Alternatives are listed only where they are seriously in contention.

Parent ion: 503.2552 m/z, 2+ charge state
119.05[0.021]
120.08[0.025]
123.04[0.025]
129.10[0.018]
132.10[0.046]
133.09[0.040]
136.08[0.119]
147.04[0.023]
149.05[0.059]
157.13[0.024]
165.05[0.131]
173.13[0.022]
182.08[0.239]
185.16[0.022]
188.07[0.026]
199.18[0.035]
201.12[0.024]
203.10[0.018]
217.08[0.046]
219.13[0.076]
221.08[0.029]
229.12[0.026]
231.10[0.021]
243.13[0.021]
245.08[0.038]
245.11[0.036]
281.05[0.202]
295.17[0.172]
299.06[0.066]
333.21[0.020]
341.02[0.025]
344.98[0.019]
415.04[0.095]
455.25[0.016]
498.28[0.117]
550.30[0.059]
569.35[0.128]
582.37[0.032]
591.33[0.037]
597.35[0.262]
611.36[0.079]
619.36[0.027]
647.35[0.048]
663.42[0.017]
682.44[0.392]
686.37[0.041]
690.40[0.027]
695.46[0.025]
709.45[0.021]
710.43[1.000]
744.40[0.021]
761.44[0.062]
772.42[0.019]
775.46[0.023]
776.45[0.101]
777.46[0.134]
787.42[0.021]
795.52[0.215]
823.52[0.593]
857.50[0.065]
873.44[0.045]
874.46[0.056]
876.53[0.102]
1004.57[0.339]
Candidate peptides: {"DEAVVRCTL": "90%"}
Modifications: none | Molecular formula: C41H72N12O15S | Precursor error: -0.2 ppm | Explained intensity: 5% | Bonds covered: 4 of 8 | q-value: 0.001 | Protein: U5 small nuclear ribonucleoprotein 200 kDa helicase (SNRNP200, O75643) | Location: 232-240 | Measured neutral mass: 1004.496 Da | Order not shown by the fragments: D1-E2, V5-T8
Fragment annotation: 132.10 = y1, 591.33 = y5, 690.40 = y6, 761.44 = y7, 245.08 = b2, 744.40 = y7-17, 873.44 = y8-17, 217.08 = a2
Probable second peptide in the scan: GAVNRVIIY [z=2] - 182.08 = y1, 295.17 = y2, 498.28 = b5, 597.35 = b6, 663.42 = y5, 710.43 = b7, 777.46 = y6, 823.52 = b8, 876.53 = y7

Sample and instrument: Sample: Homo sapiens. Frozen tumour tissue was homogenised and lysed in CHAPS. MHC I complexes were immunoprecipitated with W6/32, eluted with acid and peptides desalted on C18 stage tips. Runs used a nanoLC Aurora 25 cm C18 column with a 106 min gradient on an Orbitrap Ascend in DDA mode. Recorded for this sample: material: primary tumor tissue (large intestine); clinical group: colorectal adenocarcinoma; extract: HLA class I peptides (W6/32 immunoprecipitation). The peptides were measured without protease digestion. Data were collected on Orbitrap Ascend.